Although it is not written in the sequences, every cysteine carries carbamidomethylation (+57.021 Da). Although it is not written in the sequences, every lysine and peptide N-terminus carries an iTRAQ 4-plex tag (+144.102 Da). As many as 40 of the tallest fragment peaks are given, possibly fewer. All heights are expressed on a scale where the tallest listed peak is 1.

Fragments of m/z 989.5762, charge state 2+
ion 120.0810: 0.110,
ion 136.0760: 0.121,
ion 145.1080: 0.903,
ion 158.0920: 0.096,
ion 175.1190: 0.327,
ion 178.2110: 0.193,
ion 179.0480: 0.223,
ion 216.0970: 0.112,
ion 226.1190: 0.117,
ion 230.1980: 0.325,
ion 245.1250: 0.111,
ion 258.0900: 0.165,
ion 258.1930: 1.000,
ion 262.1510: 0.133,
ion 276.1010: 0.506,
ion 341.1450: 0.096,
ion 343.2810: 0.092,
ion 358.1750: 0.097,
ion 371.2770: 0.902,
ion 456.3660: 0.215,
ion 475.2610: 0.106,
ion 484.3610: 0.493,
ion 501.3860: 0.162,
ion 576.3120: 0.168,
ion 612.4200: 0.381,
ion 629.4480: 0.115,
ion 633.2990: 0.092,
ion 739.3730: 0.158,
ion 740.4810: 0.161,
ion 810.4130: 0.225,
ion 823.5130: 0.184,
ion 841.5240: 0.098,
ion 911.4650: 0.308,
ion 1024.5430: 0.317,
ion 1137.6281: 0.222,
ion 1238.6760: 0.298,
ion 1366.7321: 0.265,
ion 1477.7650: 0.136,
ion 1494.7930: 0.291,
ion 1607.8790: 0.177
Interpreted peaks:
136.0760 imm(Y)
145.1080 cleaved tag
158.0920 y1-NH3
175.1190 y1
216.0970 internal-TN
230.1980 a1
245.1250 y2-NH3
258.1930 b1
262.1510 y2
343.2810 a2
358.1750 internal-QQT
371.2770 b2
456.3660 a3
475.2610 y4
484.3610 b3
576.3120 y5
612.4200 b4
739.3730 y6
740.4810 b5
810.4130 y7
823.5130 b6-H2O
841.5240 b6
911.4650 y8
1024.5430 y9
1137.6281 y10
1238.6760 y11
1366.7321 y12
1477.7650 y13-NH3
1494.7930 y13
1607.8790 y14
Peptide call: ILLQQTLLTAYTNVSR
Certainty: 99%
Other possibilities: none
Mods: only the fixed ones; Backbone bonds with an ion: 14 of 15; Protein's organism: Mus musculus; Observed mass: 1977.138 Da

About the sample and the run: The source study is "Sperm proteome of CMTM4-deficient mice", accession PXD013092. Origin (species): Mus musculus. Sample conditions: material: sperm; itraq mix: Cmtm4 knockout and wild type. Enzymatic digestion was performed using trypsin. Spectra were acquired on Q Exactive.